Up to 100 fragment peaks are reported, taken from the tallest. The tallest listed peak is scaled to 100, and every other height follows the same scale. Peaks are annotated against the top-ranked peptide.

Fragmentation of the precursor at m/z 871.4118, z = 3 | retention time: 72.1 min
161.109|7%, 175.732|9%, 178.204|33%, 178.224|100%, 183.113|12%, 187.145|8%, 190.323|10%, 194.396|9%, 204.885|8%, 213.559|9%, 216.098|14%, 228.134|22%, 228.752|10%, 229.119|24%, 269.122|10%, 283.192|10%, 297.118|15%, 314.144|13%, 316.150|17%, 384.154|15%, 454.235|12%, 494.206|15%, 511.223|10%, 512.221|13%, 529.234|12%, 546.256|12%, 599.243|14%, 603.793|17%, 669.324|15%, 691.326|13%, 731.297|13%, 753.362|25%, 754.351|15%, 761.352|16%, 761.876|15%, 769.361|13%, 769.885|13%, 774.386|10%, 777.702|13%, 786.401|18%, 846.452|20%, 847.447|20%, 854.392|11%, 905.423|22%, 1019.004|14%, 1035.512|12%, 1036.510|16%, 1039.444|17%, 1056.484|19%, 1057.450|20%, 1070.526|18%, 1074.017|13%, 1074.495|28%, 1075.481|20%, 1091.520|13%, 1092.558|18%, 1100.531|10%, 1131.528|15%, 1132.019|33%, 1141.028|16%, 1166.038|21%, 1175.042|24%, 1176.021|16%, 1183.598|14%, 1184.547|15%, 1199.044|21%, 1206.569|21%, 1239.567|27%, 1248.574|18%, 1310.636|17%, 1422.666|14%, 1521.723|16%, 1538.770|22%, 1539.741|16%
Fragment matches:
786.401  y8
1070.526  y10
1183.598  y11
1538.770  y14
769.885  y14++
314.144  b4
529.234  b6
731.297  b8
1074.495  b10
1019.004  b18++
228.134  y2-H2O
229.119  y2-NH3
316.150  y3-NH3
769.361  y8-NH3
1521.723  y14-NH3
761.352  y14-NH3++
1141.028  y20-H2O++
297.118  b4-NH3
384.154  b5-NH3
511.223  b6-H2O
599.243  b7-NH3
1056.484  b10-H2O
1057.450  b10-NH3
905.423  b16-NH3++
1074.017  b20-H2O++
1131.528  b21-H2O++
1132.019  b21-NH3++
1175.042  b22-H2O++
1239.567  b23-NH3++
216.098  int(GAS)
546.256  int(SDK[GG]T)
753.362  int(PEELFH)
Leading candidate: QGGASQSDK[GG]TPEELFHPLGADSQV
Confidence: 90%
Modified residues: a diglycine remnant of ubiquitin on K9
Elemental formula: C110H170N32O42
Precursor error: -0.6 ppm
From protein: Solute carrier family 2, facilitated glucose transporter member 1 (SLC2A1, P11166)
Order taken from the database: Q1-A4, S5-Q6, S7-D8, K9-T10, P11-E13, F15-H16, P17-L18, G19-V24

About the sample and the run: The sample is from Homo sapiens. The sample: strain: HEK293T; material: cells; extract: K-ε-GG ubiquitin remnant peptide enrichment. The enzyme used for digestion was trypsin. Instrument: Orbitrap Fusion Lumos (fragmentation by HCD).